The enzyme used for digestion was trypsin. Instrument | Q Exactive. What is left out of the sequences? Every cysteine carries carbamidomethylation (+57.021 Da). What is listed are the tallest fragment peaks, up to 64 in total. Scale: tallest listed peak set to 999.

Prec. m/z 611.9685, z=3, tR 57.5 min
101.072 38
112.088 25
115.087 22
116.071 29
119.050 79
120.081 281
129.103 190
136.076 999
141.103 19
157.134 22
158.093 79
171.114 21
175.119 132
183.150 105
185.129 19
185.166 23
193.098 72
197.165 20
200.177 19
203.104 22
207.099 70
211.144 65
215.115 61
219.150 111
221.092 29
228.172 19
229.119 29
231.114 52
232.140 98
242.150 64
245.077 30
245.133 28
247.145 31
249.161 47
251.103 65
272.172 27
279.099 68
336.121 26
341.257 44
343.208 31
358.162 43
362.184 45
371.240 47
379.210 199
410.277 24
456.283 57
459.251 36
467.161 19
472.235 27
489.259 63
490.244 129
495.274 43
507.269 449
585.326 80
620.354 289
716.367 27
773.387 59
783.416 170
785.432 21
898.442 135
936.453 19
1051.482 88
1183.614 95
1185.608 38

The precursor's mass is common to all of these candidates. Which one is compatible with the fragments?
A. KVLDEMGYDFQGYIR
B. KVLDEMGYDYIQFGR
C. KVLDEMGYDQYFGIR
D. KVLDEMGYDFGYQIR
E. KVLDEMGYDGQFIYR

B
The number of matched b and y ions is 11 for A, 15 for B, 11 for C, 11 for D and 11 for E.

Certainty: confident
Peak assignments: y1 at 175.119, y2 at 232.140, y3 at 379.210, y4 at 507.269, y5 at 620.354, y6 at 783.416, y7 at 898.442, b2 at 228.172, b3 at 341.257, b4 at 456.283, b5 at 585.326, b6 at 716.367, b7 at 773.387, b8 at 936.453, b9 at 1051.482, y1-NH3 at 158.093, y2-NH3 at 215.115, y3-NH3 at 362.184, y4-H2O at 489.259, y4-NH3 at 490.244, b2-NH3 at 211.144, a2 at 200.177, int. GY-CO at 193.098, int. GY at 221.092, int. LD at 229.119, int. IQ at 242.150, int. DE at 245.077, int. YD-CO at 251.103, int. YD at 279.099, int. GYD at 336.121, int. LDE at 358.162, int. MGYD at 467.161, imm(Q) at 101.072, imm(R-NH3) at 112.088, imm(F) at 120.081, imm(Y) at 136.076